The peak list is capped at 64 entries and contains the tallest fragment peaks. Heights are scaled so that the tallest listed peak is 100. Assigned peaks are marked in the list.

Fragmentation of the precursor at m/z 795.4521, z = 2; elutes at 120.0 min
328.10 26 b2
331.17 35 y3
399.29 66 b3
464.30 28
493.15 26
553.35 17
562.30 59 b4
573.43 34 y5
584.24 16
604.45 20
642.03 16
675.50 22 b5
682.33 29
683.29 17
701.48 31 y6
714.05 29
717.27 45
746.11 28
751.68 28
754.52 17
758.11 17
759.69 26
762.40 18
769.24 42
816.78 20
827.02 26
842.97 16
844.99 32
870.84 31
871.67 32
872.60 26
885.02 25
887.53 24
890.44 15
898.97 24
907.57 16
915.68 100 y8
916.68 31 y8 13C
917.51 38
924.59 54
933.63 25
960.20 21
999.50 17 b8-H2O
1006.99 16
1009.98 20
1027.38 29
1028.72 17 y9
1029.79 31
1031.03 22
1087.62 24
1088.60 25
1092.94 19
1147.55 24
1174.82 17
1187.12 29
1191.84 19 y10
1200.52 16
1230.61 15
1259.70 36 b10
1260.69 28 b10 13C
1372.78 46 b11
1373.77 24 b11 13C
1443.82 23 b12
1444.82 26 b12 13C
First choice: (fo)-LWAYLTIQELLAK (0.90)
Calculated mass: 1588.8865 Da
Precursor error: +2.0 ppm
Intensity explained: 36%
Backbone bonds with an ion: 9 of 12
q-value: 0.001
Neutral mass: 1588.890 Da

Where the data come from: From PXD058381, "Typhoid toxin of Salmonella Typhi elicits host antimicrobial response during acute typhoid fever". Sample origin: Homo sapiens. Conditions of this sample: material: blood plasma, immunodepleted of 14 abundant proteins. The proteins had been digested by trypsin. Recorded with CID fragmentation (instrument: LTQ Orbitrap Elite). The fragment scans are low resolution (about ±0.5 m/z).